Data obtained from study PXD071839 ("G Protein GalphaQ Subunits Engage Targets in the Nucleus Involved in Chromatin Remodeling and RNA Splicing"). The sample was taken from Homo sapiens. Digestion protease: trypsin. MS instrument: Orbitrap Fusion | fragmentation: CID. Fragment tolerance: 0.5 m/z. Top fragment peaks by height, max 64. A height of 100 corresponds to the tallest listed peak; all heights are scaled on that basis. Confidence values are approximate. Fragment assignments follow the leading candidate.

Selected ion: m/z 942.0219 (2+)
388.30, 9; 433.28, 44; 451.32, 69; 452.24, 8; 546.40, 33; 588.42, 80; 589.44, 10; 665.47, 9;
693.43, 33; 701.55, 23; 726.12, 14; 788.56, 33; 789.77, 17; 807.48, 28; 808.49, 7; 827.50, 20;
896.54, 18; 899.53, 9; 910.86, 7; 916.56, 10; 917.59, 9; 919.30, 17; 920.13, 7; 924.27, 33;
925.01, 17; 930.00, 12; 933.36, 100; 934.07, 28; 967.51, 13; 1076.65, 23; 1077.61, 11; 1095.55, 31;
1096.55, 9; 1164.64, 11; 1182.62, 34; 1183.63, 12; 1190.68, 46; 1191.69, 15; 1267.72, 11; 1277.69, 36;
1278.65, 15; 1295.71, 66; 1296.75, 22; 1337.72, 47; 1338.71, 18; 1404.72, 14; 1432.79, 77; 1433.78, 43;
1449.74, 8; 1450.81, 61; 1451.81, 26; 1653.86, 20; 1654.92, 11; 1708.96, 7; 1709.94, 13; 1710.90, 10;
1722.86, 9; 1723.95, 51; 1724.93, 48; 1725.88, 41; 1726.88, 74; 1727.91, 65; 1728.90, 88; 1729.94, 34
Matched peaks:
b1 433.28
y1 451.32
y1+i 452.24
b2 546.40
y2 588.42
y2+i 589.44
a3 665.47
b3 693.43
y3 701.55
y9^2 726.12
y4 788.56
b4 807.48
b4+i 808.49
y5-NH3 899.53
y5 916.56
precursor-H2O^2 933.36
b5 967.51
y6 1076.65
b6 1095.55
b6+i 1096.55
b7-H2O 1164.64
b7 1182.62
b7+i 1183.63
y7 1190.68
y7+i 1191.69
a8 1267.72
b8-H2O 1277.69
b8 1295.71
b8+i 1296.75
y8 1337.72
y8+i 1338.71
a9 1404.72
b9 1432.79
b9+i 1433.78
y9 1450.81
y9+i 1451.81
Best candidate: [+304.2071]-QLFNC[+57.0215]QSLHK[+304.2071]
How sure: secure
Modifications: a TMTpro tag on the N-terminus, carbamidomethylation on C5 and a TMTpro tag on K10 | Molecular formula: C71[13C]14H137N19[15N]4O22S | Theoretical neutral mass: 1882.0380 Da | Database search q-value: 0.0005 | Precursor neutral mass: 1882.029 Da